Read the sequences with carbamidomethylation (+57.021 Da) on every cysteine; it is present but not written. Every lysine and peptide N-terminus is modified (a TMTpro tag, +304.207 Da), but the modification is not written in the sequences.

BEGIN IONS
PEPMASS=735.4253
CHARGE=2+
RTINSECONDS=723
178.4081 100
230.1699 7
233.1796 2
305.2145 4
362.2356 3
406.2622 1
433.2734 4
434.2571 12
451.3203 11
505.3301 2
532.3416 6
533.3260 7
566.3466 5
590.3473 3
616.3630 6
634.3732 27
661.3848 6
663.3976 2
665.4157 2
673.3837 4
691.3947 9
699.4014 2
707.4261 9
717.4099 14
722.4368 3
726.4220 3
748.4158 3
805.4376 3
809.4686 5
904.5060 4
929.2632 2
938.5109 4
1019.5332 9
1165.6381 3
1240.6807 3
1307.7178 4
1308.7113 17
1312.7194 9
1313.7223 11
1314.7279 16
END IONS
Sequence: GAVQ[Deamidated]SGVDK
Match confidence: secure
PTMs: deamidation on Q4; Chemical formula: C51[13C]14H110N12[15N]4O21; Species: Homo sapiens; Stretches of unproven order: none
Peak annotations: {"451.3203": "y1", "566.3466": "y2", "665.4157": "y3", "722.4368": "y4", "809.4686": "y5", "938.5109": "y6", "362.2356": "b1", "433.2734": "b2", "532.3416": "b3", "661.3848": "b4", "748.4158": "b5", "805.4376": "b6", "904.5060": "b7", "1019.5332": "b8", "726.4220": "parent-H2O^2", "305.2145": "whole tag"}

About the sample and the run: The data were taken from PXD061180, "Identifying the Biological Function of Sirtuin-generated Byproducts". This sample is of Homo sapiens origin. Sample details: strain: HCT116; material: cell lysate; extract: soluble fraction after 48-58 °C heat gradient; multiplexed treatments: water control, O-acetyl-ADP-ribose, ADP-ribose, nicotinamide, NAD, AMP (1 mM each). Protease: trypsin. Acquisition details: instrument Orbitrap Fusion Lumos, fragmentation HCD.